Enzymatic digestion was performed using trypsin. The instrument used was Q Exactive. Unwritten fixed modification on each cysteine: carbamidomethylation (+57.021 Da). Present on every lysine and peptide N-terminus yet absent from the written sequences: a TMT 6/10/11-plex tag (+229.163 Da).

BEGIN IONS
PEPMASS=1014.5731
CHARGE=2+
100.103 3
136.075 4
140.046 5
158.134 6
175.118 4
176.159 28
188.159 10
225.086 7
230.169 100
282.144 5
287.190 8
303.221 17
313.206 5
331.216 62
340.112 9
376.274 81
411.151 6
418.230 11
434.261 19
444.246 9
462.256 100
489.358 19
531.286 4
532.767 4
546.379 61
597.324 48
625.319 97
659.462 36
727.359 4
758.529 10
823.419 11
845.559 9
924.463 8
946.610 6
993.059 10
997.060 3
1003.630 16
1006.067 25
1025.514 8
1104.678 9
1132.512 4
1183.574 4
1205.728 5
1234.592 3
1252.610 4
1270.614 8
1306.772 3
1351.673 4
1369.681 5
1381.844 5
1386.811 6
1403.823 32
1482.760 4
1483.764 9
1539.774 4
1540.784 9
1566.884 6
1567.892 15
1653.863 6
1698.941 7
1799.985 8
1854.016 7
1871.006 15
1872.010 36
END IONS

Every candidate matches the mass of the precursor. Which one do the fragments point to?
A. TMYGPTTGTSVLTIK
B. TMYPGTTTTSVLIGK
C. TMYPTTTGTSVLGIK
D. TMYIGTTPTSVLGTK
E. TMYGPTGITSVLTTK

Option: C; peptide: TMYPTTTGTSVLGIK. Number of matched b and y ions: 8 for A, 16 for B, 24 for C, 6 for D and 6 for E.

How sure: 99%
Fragment annotation: [(136.075, "immonium Y"), (230.169, "cleaved tag"), (303.221, "a(1)"), (331.216, "b(1)"), (376.274, "y(1)"), (434.261, "a(2)"), (444.246, "b(2)-H2O"), (462.256, "b(2)"), (489.358, "y(2)"), (546.379, "y(3)"), (597.324, "a(3)"), (625.319, "b(3)"), (659.462, "y(4)"), (758.529, "y(5)"), (823.419, "b(5)"), (845.559, "y(6)"), (924.463, "b(6)"), (946.610, "y(7)"), (1003.630, "y(8)"), (1006.067, "prec-NH3(2+)"), (1025.514, "b(7)"), (1104.678, "y(9)"), (1183.574, "b(9)"), (1205.728, "y(10)"), (1252.610, "b(10)-H2O"), (1270.614, "b(10)"), (1306.772, "y(11)"), (1351.673, "b(11)-H2O"), (1369.681, "b(11)"), (1403.823, "y(12)"), (1482.760, "b(12)"), (1539.774, "b(13)"), (1566.884, "y(13)")]